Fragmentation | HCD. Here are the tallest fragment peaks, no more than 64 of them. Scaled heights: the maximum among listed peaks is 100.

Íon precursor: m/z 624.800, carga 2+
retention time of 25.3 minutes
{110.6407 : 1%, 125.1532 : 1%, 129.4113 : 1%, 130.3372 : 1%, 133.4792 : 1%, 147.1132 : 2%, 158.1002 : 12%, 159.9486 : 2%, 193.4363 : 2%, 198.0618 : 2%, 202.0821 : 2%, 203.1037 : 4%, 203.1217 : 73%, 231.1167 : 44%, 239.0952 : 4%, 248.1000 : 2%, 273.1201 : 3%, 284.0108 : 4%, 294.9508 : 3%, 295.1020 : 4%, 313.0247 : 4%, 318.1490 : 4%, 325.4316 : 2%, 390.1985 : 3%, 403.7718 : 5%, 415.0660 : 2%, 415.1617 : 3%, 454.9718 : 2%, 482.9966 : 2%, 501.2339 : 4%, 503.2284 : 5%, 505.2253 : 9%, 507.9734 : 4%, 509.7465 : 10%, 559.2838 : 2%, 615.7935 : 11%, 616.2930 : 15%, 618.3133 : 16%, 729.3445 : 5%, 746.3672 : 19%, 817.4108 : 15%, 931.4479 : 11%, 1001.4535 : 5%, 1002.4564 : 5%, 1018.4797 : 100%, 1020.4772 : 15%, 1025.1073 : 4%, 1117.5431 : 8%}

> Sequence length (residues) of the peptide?
A total of 11 residues.

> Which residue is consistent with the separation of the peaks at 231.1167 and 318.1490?
The separation is 87.0323, consistent with serine (S) at residue mass 87.0320.

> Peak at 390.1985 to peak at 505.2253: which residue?
Between the peaks lies a gap of 115.0268, matching aspartate (D), for which the residue mass is 115.0269.

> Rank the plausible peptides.
MVSNAQLDNEK (99%)

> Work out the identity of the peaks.
mz,ion
147.1132,y1+
202.0821,int. SN
203.1217,a2+
231.1167,b2+
273.1201,int. SNA
318.1490,b3+
390.1985,y3+
415.1617,b4-NH3+
501.2339,y9-NH3++
503.2284,b5+
505.2253,y4+
509.7465,y9++
559.2838,y10++
615.7935,prec-H2O++
616.2930,prec-NH3++
618.3133,y5+
729.3445,y6-NH3+
746.3672,y6+
817.4108,y7+
931.4479,y8+
1001.4535,y9-NH3+
1002.4564,y9-NH3+ M+1
1018.4797,y9+
1117.5431,y10+

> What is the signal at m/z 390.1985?
The ion at m/z 390.1985 is y3+, corresponding to the last 3 residues (NEK), charge 1+.

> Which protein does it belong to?
Leucine-rich repeat flightless-interacting protein 1 (LRRFIP1, Q32MZ4), residues 175 to 185; the same sequence is also encoded elsewhere (other genes: 1).